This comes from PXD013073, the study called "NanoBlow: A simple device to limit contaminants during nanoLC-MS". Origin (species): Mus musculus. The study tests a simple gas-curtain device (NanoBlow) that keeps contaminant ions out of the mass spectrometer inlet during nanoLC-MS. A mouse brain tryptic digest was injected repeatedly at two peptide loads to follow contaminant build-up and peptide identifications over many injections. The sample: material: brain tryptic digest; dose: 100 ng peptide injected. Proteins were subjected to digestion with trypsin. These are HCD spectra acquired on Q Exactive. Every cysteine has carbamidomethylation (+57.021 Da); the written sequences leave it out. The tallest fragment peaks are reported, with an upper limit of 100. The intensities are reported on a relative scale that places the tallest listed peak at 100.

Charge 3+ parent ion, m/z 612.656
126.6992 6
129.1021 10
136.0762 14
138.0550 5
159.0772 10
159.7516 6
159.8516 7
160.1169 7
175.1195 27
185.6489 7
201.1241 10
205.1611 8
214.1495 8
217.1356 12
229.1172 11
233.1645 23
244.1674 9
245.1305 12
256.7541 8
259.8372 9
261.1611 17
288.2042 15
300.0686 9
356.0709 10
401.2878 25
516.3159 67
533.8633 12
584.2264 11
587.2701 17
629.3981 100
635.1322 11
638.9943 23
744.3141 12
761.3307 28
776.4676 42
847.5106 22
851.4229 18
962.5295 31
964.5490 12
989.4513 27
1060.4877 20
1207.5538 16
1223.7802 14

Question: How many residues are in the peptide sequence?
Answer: The peptide is 16 residues long.

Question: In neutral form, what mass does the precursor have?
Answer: The neutral mass is 1834.946 Da, from (m/z − 1.00728) × 3.

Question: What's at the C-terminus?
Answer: Arginine (R).

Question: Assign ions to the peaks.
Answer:
y1+ +R 175.1195
y2+ +I 288.2042
y3+ +L 401.2878
y4+ +D 516.3159
y5+ +L 629.3981
y6+ +F 776.4676
y7+ +A 847.5106
y8+ +D 962.5295
b5+ 587.2701
b7+ +SS 761.3307
b9+ +LD 989.4513
b10+ +A 1060.4877
b11+ +F 1207.5538
b7-NH3+ 744.3141
internal SL 201.1241
internal EV 229.1172
internal FL-CO 233.1645
internal FL 261.1611

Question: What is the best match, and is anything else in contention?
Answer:
1) KN[+0.9840]DEVSSLDAFLDLIR [0.95]

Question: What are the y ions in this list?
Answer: y1, y2, y3, y4, y5, y6, y7 and y8.

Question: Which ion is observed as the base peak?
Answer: The ion y5+ accounts for m/z 629.3981: the last 5 residues (LDLIR), charge 1+.